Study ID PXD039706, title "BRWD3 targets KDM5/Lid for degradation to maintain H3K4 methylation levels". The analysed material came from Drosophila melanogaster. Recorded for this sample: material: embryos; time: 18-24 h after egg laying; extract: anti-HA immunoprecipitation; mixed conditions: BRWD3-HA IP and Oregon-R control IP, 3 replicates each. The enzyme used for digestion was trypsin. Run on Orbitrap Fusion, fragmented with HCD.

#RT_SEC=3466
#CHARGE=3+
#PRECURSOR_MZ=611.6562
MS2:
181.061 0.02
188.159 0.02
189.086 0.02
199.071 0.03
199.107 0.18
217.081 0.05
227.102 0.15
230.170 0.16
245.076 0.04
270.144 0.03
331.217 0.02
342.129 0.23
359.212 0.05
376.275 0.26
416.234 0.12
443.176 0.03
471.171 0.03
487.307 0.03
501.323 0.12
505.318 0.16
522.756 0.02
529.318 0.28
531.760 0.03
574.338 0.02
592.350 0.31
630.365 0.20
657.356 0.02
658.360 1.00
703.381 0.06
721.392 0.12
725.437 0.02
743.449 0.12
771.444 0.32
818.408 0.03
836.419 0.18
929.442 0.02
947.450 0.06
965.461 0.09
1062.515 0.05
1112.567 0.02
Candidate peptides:
- (+229.16)-EGLELPEDESEK(+229.16) | 0.99
Molecular formula: C73[13C]8H131N15[15N]2O30
Calculated monoisotopic mass: 1831.9457 Da
Precursor error: +0.6 ppm
Share of listed intensity explained: 97%
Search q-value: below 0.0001
Observed mass: 1831.947 Da
Interpreted peaks:
189.09  internal ES-28
199.07  internal ES-18
199.11  internal PE-28
217.08  internal ES
227.10  internal PE
230.17  whole tag
245.08  internal ED
331.22  a1
342.13  internal PED
359.21  b1
376.28  y1
416.23  b2
471.17  internal PEDE
487.31  y2-18
501.32  a3
505.32  y2
522.76  y7-18^2+
529.32  b3
531.76  y7^2+
574.34  y3-18
592.35  y3
630.37  a4
658.36  b4
703.38  y4-18
721.39  y4
743.45  a5
771.44  b5
818.41  y5-18
836.42  y5
947.45  y6-18
965.46  y6
1062.52  y7
1112.57  b8